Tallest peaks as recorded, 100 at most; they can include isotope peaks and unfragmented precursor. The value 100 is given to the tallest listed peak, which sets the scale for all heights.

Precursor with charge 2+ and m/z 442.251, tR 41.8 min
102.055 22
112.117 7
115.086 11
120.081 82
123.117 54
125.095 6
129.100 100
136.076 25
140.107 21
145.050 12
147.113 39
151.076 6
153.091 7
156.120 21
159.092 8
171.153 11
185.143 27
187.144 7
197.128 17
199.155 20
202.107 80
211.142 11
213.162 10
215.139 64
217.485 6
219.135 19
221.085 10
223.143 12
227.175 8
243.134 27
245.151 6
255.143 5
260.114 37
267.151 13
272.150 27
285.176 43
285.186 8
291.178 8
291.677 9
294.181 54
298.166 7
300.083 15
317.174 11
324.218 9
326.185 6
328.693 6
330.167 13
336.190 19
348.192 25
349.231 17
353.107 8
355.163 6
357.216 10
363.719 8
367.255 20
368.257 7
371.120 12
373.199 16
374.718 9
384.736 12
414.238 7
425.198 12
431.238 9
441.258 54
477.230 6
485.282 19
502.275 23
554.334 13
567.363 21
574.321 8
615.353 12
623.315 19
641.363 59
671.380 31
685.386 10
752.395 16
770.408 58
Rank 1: IESIFFK, about even, 50%; alternatively LESLFFK, about even, 50%
Labelled peaks, taking the likeliest candidate: imm F = 120.081, a2 = 215.139, y5 = 641.363, y6 = 770.408, y2 = 294.181, y1 = 147.113, b2 = 243.134, int SIF = 348.192, imm E = 102.055, y6-H2O = 752.395, y4 = 554.334, b3 = 330.167

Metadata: Proteolytic enzyme: trypsin.